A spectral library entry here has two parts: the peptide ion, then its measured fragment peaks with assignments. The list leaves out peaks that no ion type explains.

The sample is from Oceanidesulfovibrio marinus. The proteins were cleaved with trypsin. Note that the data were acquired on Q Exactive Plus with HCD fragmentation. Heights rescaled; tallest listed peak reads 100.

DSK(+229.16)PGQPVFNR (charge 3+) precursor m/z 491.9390
101.071 8 "imm. Q"
112.087 17 "imm. R-NH3"
120.081 55 "imm. F"
158.092 34 "y1-NH3"
175.118 100 "y1"
185.055 8 "b2-H2O"
230.170 73 "tag ion"
283.139 22 "int(PGQ)"
316.678 9 "y5++"
419.200 9 "y3-NH3"
436.229 93 "y3"
511.279 6 "b8-NH3++"
532.328 11 "a3"
535.298 5 "y4"
542.313 7 "b3-H2O"
560.322 32 "b3"
632.350 59 "y5"
817.431 7 "y7"
Conf.: 0.98

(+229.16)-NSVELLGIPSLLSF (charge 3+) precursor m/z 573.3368
102.055 8 "imm. E"
120.081 75 "imm. F"
166.086 91 "y1"
230.169 35 "tag ion"
235.107 10 "y2-H2O"
253.118 64 "y2"
280.165 50 "int(IPS-H2O)"
298.174 46 "int(IPS)"
411.259 14 "int(IPSL)"
431.245 12 "b2"
530.312 21 "b3"
645.356 7 "y6-H2O"
659.354 100 "b4"
663.371 9 "y6"
772.438 61 "b5"
885.523 9 "b6"
942.545 72 "b7"
1055.633 23 "b8"
Conf.: 0.99